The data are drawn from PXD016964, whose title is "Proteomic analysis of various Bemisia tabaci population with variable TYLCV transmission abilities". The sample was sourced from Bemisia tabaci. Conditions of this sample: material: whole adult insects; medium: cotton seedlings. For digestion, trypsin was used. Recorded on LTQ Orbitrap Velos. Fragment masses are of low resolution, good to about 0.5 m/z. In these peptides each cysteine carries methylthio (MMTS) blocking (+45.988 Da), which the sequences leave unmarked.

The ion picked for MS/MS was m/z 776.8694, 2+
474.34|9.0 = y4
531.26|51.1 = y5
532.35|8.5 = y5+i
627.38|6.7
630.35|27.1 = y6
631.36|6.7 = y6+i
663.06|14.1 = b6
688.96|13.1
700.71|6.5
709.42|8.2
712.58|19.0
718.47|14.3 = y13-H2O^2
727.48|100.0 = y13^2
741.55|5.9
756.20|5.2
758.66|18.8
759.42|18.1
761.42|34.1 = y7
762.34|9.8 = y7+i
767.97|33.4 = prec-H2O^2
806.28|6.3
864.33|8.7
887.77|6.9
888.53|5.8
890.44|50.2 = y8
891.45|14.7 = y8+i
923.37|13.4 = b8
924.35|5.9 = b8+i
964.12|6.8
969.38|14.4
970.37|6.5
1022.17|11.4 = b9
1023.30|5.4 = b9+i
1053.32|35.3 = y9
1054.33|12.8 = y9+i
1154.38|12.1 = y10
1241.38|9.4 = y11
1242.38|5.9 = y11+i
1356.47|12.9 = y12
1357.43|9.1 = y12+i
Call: VPDSTYEMVGGLER 99%
Formula: C66H105N17O24S
Calculated mass: 1551.7239 Da
Mass error: +0.2 ppm
Matched intensity: 76%
From protein: 26S proteasome regulatory subunit 8 (BEMITA_LOCUS5737, A0A9P0F3H5)
Residues: 143-156
Species: Bemisia tabaci
Precursor neutral mass: 1551.724 Da
Stretches of unproven order: G11-R14